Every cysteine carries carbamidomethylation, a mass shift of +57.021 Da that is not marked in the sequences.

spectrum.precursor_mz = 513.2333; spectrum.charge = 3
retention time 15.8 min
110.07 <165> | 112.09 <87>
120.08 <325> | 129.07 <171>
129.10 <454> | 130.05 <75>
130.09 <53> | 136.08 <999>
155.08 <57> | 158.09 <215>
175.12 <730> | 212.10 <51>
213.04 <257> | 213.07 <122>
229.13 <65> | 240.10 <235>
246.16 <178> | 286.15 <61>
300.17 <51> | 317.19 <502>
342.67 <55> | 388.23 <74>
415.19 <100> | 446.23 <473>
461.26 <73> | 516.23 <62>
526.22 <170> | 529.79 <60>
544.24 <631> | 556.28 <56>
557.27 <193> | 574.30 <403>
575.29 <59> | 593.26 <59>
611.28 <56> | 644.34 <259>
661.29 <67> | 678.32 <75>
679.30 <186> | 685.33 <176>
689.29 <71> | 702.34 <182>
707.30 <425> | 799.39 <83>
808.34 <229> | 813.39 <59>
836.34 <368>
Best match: EREEYEQQEAAR (confidence 0.99)
Modified residues: none; Molecular formula: C62H96N20O26; Calculated monoisotopic mass: 1536.6805 Da; Precursor mass error: -1.6 ppm; Backbone bonds with an ion: 10 of 11; From protein: Eukaryotic translation initiation factor 3 subunit A (DPMN_164992, A0A9D4EW33); Protein positions: 593-604; Measured neutral mass: 1536.678 Da
Marked peaks: 112.09: imm. R-NH3; 136.08: imm. Y; 158.09: y1-NH3; 175.12: y1; 229.13: y2-NH3; 246.16: y2; 286.15: b2; 300.17: y3-NH3; 317.19: y3; 342.67: y6-H2O^2; 415.19: b3; 446.23: y4; 526.22: b4-H2O; 544.24: b4; 556.28: y5-H2O; 557.27: y5-NH3; 574.30: y5; 679.30: a5; 685.33: y6-NH3; 689.29: b5-H2O; 702.34: y6; 707.30: b5; 808.34: a6; 813.39: y7-H2O; 836.34: b6

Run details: Material from Dreissena polymorpha was analysed. Cleavage enzyme: trypsin. Instrument of acquisition: Q Exactive.